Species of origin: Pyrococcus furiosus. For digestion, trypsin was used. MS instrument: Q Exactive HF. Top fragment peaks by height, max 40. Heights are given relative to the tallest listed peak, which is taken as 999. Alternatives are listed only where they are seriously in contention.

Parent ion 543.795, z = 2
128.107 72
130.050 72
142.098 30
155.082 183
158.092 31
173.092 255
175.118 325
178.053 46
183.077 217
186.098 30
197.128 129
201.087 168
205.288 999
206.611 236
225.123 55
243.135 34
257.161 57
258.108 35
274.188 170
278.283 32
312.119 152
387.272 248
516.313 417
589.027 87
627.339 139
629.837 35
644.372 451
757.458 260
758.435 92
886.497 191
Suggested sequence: EAELQEIVR (prob. 0.99)
Chemical formula: C46H79N13O17 | Calculated monoisotopic mass: 1085.5717 Da | From protein: A-type ATP synthase subunit A (atpA, Q8U4A6) | Residues: 894-902 | Species: Pyrococcus furiosus | Order taken from the database: E1-A2
Matched peaks: 158.092 is y1-NH3, 173.092 is a2, 175.118 is y1, 183.077 is b2-H2O, 201.087 is b2, 225.123 is int(EL-H2O), 243.135 is int(EL), 257.161 is y2-NH3, 258.108 is int(QE), 274.188 is y2, 312.119 is b3-H2O, 387.272 is y3, 516.313 is y4, 627.339 is y5-NH3, 644.372 is y5, 757.458 is y6, 886.497 is y7